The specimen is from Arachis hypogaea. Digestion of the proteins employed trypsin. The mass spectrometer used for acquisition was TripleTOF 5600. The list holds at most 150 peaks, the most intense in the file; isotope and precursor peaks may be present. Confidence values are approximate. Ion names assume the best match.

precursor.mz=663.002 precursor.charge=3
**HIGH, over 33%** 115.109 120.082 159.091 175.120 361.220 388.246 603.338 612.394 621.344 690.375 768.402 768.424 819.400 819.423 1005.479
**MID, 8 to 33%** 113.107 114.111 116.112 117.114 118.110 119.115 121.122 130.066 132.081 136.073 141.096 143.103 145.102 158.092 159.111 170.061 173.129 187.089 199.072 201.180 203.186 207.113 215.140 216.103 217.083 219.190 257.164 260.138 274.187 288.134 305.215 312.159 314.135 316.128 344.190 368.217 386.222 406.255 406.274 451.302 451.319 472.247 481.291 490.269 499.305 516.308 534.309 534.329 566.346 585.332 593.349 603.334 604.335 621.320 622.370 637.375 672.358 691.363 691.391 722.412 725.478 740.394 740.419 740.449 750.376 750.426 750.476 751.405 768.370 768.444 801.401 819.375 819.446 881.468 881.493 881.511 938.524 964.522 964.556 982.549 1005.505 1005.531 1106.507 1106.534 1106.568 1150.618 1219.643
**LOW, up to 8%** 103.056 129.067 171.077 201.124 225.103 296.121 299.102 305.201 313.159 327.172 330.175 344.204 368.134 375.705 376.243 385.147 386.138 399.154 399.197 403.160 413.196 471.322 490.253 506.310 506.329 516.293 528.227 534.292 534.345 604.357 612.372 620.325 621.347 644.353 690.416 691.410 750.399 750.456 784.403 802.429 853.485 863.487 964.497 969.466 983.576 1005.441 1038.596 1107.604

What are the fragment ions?
mz,ion
175.120,y1 +R
274.187,y2 +V
361.220,y3 +S
490.269,y4 +E
603.338,y5 +L
690.375,y6 +S
819.423,y7 +E
1005.505,y8 +W
1106.534,y9 +T
1219.643,y10 +L
406.255,b1 +(+304.21)-T
534.309,b2 +Q
621.344,b3 +S
768.424,b4 +F
881.511,b5 +L
982.549,b6 +T
158.092,y1-NH3
257.164,y2-NH3
344.190,y3-NH3
472.247,y4-H2O
585.332,y5-H2O
672.358,y6-H2O
801.401,y7-H2O
516.308,b2-H2O
750.399,b4-H2O
751.405,b4-NH3
863.487,b5-H2O
964.556,b6-H2O
1150.618,b7-H2O
506.329,a2
593.349,a3
173.129,internal SL-CO
199.072,internal ES-H2O
201.124,internal SL
215.140,internal LT
217.083,internal ES
260.138,internal TW-CO
288.134,internal TW
316.128,internal WE
403.160,internal WES
159.091,Imm-W
305.215,intact tag
113.107,reporter ion
114.111,reporter ion
115.109,reporter ion
116.112,reporter ion
117.114,reporter ion
118.110,reporter ion
119.115,reporter ion
121.122,reporter ion

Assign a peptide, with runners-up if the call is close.
(+304.21)-TQSFLTWESLESVR
ID confidence: very strong, 99%
Alternatives: none in contention

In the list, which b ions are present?
b1, b2, b3, b4, b5 and b6.

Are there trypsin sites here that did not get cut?
It has none.

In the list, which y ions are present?
y1, y2, y3, y4, y5, y6, y7, y8, y9 and y10.

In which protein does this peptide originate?
Isopropylmalate dehydrogenase-like domain-containing protein (Ahy_A02g005503, A0A445E6U6), residues 82 to 95 (not unique: other genes encoding it, 4).